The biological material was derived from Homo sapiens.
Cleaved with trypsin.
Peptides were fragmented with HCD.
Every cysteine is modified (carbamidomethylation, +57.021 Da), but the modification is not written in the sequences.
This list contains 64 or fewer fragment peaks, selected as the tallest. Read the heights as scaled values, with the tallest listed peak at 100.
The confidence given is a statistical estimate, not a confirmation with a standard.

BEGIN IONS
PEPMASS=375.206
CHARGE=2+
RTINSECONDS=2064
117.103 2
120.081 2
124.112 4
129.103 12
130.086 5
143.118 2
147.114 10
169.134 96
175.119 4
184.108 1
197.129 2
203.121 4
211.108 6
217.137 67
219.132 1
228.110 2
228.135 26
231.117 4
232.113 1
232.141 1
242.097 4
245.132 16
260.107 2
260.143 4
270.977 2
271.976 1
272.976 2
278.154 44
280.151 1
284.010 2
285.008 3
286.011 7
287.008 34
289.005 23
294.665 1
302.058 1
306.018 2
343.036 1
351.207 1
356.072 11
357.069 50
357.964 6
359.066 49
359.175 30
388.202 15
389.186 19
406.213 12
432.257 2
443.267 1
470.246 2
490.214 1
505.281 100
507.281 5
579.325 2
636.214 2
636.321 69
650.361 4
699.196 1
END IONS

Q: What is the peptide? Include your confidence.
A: {"LMVQMK": 0.99}

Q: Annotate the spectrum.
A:
147.11	y1 +K
278.15	y2 +M
406.21	y3 +Q
505.28	y4 +V
636.32	y5 +M
245.13	b2 +LM
129.10	y1-H2O
130.09	y1-NH3
260.14	y2-H2O
388.20	y3-H2O
389.19	y3-NH3
217.14	a2
203.12	MV-CO internal
228.14	VQ internal
231.12	MV internal
232.11	QM-CO internal
260.11	QM internal
359.18	MVQ internal
490.21	MVQM internal

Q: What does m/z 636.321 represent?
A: m/z 636.321 is labelled y5, which refers to the last 5 residues (MVQMK), charge 1+.

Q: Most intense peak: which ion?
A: m/z: 505.281 | Ion: y4 | Description: the last 4 residues (VQMK), charge 1+

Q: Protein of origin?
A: GRIP and coiled-coil domain-containing protein 2 (GCC2, Q8IWJ2), residues 669 to 674.